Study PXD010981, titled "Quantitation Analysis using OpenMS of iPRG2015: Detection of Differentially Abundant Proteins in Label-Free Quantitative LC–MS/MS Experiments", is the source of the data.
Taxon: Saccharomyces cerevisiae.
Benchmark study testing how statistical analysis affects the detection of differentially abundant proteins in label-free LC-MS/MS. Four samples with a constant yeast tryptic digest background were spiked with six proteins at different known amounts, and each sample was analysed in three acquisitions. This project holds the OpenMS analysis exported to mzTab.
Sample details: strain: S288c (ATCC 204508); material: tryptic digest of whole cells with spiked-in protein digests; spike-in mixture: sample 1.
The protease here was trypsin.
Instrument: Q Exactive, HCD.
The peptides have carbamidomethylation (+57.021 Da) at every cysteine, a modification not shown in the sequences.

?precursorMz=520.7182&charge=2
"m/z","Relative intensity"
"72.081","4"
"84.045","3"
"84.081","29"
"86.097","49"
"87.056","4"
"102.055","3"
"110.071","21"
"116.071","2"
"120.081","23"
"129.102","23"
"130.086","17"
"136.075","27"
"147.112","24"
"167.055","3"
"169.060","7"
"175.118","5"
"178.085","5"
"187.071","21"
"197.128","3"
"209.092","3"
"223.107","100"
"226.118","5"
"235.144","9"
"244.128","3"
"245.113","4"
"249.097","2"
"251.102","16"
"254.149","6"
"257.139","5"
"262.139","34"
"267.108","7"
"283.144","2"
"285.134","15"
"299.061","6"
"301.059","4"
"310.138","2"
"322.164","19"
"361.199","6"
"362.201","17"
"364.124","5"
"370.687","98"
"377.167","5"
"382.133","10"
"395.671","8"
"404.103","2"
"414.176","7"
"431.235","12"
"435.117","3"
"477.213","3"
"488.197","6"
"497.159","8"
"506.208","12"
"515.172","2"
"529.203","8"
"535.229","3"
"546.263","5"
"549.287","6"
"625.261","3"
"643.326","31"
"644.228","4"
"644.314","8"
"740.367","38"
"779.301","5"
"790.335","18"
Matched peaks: 147.112 is y1 +K | 262.139 is y2 +D | 377.167 is y3 +D | 506.208 is y4 +E | 790.335 is y6 +FH | 395.671 is y6++ | 251.102 is b2 +SY | 535.229 is b4 +FH | 779.301 is b6 +ED | 129.102 is y1-H2O | 130.086 is y1-NH3 | 244.128 is y2-H2O | 245.113 is y2-NH3 | 488.197 is y4-H2O | 625.261 is y5-H2O | 223.107 is a2 | 364.124 is internal HED-H2O | 382.133 is internal HED | 414.176 is internal FHE | 497.159 is internal HEDD | 529.203 is internal FHED | 84.045 is Imm-E-H2O | 84.081 is Imm-K-NH3 | 102.055 is Imm-E | 110.071 is Imm-H | 120.081 is Imm-F | 136.075 is Imm-Y
Candidates:
1. SYFHEDDK	99%
Modified residues: none; Calculated mass: 1039.4247 Da; Precursor mass error: -2.7 ppm; Explained intensity: 50%; Bonds covered: 5 of 7; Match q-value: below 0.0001; From protein: Triosephosphate isomerase (TPI1, P00942); Neutral mass: 1039.422 Da